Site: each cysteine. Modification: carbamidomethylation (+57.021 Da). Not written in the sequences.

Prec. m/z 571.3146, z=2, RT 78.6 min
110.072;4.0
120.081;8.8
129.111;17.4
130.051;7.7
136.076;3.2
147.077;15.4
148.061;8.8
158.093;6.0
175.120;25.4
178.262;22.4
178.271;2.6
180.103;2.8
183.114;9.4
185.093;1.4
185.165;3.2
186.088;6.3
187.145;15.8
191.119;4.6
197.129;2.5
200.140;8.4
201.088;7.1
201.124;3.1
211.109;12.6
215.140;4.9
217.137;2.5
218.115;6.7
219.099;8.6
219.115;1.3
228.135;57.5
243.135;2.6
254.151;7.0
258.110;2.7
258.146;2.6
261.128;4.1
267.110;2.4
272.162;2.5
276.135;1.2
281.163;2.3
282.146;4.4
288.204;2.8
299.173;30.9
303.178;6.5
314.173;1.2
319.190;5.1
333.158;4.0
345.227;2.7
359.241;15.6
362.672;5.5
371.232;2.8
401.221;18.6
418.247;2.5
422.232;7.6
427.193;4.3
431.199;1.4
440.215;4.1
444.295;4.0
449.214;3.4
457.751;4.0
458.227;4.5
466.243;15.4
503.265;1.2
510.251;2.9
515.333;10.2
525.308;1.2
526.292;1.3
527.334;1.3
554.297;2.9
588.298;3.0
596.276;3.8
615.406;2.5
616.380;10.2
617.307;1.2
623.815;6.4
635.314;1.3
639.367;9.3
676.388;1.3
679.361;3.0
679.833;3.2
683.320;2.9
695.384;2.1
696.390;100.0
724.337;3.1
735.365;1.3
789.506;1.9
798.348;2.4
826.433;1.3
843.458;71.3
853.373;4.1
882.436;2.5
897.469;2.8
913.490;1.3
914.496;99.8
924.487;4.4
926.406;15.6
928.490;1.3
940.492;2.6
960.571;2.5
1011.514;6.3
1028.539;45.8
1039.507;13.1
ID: INAFGHDVLR
Probability: 90%
Matched intensity: 58%
Bonds covered: 7 of 9
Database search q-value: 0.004
Taxon: Rhizobium etli
Precursor neutral mass: 1140.615 Da
Peaks accounted for: 110.072 -> H immonium, 120.081 -> F immonium, 158.093 -> y_1-NH3, 175.120 -> y_1, 186.088 -> int. NA, 191.119 -> int. AF-CO, 200.140 -> a_2, 211.109 -> b_2-NH3, 219.115 -> int. AF, 228.135 -> b_2, 276.135 -> int. AFG, 281.163 -> b_3-H2O, 282.146 -> b_3-NH3, 288.204 -> y_2, 299.173 -> b_3, 333.158 -> int. NAF, 422.232 -> y_7^2, 457.751 -> y_8^2, 503.265 -> b_5, 639.367 -> y_5, 679.361 -> y_6-NH3, 696.390 -> y_6, 826.433 -> y_7-NH3, 843.458 -> y_7, 897.469 -> y_8-NH3, 914.496 -> y_8, 1011.514 -> y_9-NH3, 1028.539 -> y_9

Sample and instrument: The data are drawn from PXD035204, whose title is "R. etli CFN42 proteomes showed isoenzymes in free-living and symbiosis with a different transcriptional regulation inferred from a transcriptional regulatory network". Derived from Rhizobium etli CFN 42. Experimental condition: strain: CFN42; material: bacteroids from root nodules; setting: symbiosis with Phaseolus vulgaris; time: 18 days post-inoculation. enzyme=trypsin. The measurements used LTQ as the mass spectrometer and HCD for fragmentation.